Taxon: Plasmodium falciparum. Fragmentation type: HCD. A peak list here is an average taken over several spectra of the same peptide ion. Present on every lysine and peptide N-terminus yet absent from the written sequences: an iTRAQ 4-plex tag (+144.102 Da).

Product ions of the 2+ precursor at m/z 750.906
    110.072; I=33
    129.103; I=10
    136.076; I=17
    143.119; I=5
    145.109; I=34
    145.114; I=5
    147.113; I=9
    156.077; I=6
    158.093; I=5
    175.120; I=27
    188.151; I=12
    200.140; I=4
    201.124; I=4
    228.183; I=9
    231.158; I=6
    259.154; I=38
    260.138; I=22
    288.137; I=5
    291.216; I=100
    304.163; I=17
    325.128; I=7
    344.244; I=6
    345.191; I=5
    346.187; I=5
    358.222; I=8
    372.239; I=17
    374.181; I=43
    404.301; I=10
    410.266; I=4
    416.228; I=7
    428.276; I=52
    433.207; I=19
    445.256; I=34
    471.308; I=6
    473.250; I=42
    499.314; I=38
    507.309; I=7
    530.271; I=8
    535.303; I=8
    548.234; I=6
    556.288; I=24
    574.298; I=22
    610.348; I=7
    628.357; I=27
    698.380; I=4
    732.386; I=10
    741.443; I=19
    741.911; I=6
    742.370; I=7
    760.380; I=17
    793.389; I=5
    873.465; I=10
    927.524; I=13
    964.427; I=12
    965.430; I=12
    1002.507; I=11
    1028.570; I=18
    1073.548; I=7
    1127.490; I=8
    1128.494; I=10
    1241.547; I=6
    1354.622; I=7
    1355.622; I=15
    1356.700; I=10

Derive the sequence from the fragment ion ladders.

Neutral precursor mass: 1499.797 Da, from m/z 750.906 at charge 2+.

y ions, from the C-terminus, starting at water plus a proton (19.018):
y1 291.216: +272.198 = K(+144.10)
y2 428.276: +137.060 = H
y3 499.314: +71.038 = A
y4 628.357: +129.043 = E
y5 741.443: +113.086 = L/I
y6 927.524: +186.081 = W
y7 1028.570: +101.046 = T
From the end of the y ladder to the whole peptide (MH+): 472.23 = a gap, left open

We read the b series from the N-terminus, starting from a proton (1.007):
b1 260.138: +259.131 = D with the terminal +144.10
b? 374.181: +114.043 = a mass that would fit N, or G + G
b? 473.250: +99.069 = V
b? 574.298: +101.048 = T
b? 760.380: +186.082 = W
b? 873.465: +113.085 = L/I
b? 1002.507: +129.042 = E
b? 1073.548: +71.041 = A
Taking water and the last b ion from MH+ leaves 409.25 = a gap, perhaps H + K(+144.10)

Putting the steps together: D<gap 114.043>VTWLEAHK. This is not a full sequence. Each L may be isoleucine.

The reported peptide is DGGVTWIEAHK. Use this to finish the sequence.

The gap of 114.043 is GG, calculated 114.043.
Calculated mass 1499.798 Da; observed 1499.797 Da.

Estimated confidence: 99%
Peaks accounted for: 291.22 y1 | 428.28 y2 | 499.31 y3 | 628.36 y4 | 741.44 y5 | 927.52 y6 | 1028.57 y7 | 260.14 b1 | 374.18 b3 | 473.25 b4 | 574.30 b5 | 760.38 b6 | 873.47 b7 | 1002.51 b8 | 1073.55 b9 | 410.27 y2-H2O | 610.35 y4-H2O | 556.29 b5-H2O | 346.19 a3 | 445.26 a4 | 732.39 a6 | 741.91 prec-H2O++ | 201.12 int VT | 288.14 int TW | 530.27 int TWIE | 110.07 imm(H) | 145.11 cleaved tag